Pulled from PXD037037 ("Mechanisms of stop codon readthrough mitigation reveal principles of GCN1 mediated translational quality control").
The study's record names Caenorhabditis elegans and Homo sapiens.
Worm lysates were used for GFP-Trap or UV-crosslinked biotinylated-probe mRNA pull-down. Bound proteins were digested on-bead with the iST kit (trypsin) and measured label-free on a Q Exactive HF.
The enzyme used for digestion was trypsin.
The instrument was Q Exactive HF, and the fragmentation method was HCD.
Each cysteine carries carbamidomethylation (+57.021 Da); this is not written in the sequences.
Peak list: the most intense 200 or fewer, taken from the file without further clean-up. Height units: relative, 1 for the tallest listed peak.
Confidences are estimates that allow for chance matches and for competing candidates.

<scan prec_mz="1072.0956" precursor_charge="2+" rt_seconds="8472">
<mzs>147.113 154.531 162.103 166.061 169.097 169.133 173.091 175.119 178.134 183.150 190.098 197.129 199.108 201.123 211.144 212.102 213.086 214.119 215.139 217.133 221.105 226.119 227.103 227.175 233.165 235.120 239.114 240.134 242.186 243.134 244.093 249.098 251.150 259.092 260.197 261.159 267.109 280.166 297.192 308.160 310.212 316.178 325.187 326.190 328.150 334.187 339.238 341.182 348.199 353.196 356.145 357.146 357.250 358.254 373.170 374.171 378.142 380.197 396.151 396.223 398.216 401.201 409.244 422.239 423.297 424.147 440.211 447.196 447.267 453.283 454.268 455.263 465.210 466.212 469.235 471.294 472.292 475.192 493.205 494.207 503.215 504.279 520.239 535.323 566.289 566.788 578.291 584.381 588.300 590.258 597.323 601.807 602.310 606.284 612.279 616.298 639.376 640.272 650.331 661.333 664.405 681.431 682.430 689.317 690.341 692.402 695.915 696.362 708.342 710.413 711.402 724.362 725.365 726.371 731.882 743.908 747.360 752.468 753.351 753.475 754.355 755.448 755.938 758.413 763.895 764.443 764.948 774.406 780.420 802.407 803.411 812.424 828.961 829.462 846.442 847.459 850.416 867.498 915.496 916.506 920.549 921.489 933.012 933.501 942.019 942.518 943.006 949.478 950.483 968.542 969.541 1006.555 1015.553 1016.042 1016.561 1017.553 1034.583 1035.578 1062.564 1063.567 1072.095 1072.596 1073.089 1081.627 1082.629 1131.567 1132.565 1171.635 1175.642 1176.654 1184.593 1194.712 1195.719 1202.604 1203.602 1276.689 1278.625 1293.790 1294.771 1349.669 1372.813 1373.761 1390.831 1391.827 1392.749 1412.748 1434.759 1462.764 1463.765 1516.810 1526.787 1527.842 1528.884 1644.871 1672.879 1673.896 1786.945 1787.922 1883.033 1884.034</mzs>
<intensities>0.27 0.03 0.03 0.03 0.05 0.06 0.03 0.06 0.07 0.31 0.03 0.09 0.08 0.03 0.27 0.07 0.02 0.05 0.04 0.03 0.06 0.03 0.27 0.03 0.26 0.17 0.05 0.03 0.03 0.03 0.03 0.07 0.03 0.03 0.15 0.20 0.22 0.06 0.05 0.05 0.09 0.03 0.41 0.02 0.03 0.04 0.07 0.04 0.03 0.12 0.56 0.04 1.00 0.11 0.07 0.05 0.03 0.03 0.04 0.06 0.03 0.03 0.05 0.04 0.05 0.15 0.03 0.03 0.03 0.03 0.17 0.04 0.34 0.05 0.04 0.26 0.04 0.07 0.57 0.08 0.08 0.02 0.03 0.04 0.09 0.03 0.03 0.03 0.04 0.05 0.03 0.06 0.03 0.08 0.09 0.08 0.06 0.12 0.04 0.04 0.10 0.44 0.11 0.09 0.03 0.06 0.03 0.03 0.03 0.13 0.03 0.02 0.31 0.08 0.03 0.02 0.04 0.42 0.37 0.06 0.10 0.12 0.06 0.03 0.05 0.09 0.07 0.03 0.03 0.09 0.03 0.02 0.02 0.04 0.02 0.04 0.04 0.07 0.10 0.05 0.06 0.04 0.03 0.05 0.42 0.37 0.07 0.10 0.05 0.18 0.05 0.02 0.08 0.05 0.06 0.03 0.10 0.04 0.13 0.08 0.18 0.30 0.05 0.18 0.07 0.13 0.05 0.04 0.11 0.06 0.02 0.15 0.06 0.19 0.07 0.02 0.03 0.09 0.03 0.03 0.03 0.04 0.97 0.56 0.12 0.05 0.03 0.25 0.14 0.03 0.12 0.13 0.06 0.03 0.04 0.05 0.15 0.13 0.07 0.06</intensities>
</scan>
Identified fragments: y3 at 357.250, y13 at 1390.831, PEEH internal at 493.205, PEE internal at 356.145, y13 isotope at 1391.827, y6 at 681.431, y17^2+ at 942.019, y7 at 752.468, PLN internal at 325.187, y17^2+ isotope at 942.518, b6 at 753.351, PL-CO internal at 183.150, a6 at 725.365, precursor^2+ isotope at 1072.596, y1 at 147.113, PE internal at 227.103, PL internal at 211.144, a2 at 233.165, y4 at 471.294, b13 at 1462.764, EH internal at 267.109, b2 at 261.159, precursor^2+ at 1072.095, y10 at 1081.627, y9 at 968.542, HP internal at 235.120, y4-NH3 at 454.268, b16 at 1786.945, y2 at 260.197, y11 at 1194.712, b13 isotope at 1463.765, b9 at 1062.564, y14-H2O^2+ at 755.448, y3 isotope at 358.254, b10 at 1175.642, y6 isotope at 682.430, b6 isotope at 754.355, y6-NH3 at 664.405, b8 at 949.478, PV internal at 197.129, y12 at 1293.790, y14^2+ at 764.443, PVL internal at 310.212, a6 isotope at 726.371, b5 at 616.298, y18^2+ at 1015.553, PEEH internal isotope at 494.207, PE-CO internal at 199.108, b9 isotope at 1063.567, FPEE internal at 503.215, EH-H2O internal at 249.098, y14^2+ isotope at 764.948, y17 at 1883.033, y8 at 867.498, NP internal at 212.102, y10 isotope at 1082.629, y3-H2O at 339.238, PVLLTD internal at 639.376, APLN internal at 396.223, y17 isotope at 1884.034, y14-NH3^2+ at 755.938, y7 isotope at 753.475, b10 isotope at 1176.654, y11 isotope at 1195.719, PV-CO internal at 169.133, b8 isotope at 950.483, b17-H2O^2+ at 933.501, precursor^2+ 2nd isotope at 1073.089, FPE internal at 374.171, y9 isotope at 969.541, EH-CO internal at 239.114, PVLL internal at 423.297, AP internal at 169.097, PEEHP internal at 590.258, HPV internal at 334.187, a8 at 921.489, b7 at 850.416, LT internal at 215.139, EEH internal at 396.151, PEE internal isotope at 357.146, a5 at 588.300, PLNPL internal at 535.323, PLNP internal at 422.239, LTDA internal at 401.201, b13^2+ at 731.882, y13^2+ at 695.915, EE internal at 259.092, EEH-H2O internal at 378.142, y2-H2O at 242.186, a13 at 1434.759, y5 at 584.381, LL internal at 227.175, y4-H2O at 453.283, y17-H2O^2+ at 933.012, y13-H2O at 1372.813, b12^2+ at 696.362, b11 at 1276.689, PLN internal isotope at 326.190, y18-H2O^2+ at 1006.555
Candidates:
1. IFPEEHPVLLTDAPLNPLK - firm
PTMs: none
Chemical formula: C101H159N23O28
Monoisotopic mass: 2142.1725 Da
Error: +1.9 ppm
Matched intensity: 73%
Cleavages seen: 16 of 18
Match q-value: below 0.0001
Protein: Actin (arp-1, Q9NA98)
Taxon: Caenorhabditis elegans
Precursor neutral mass: 2142.177 Da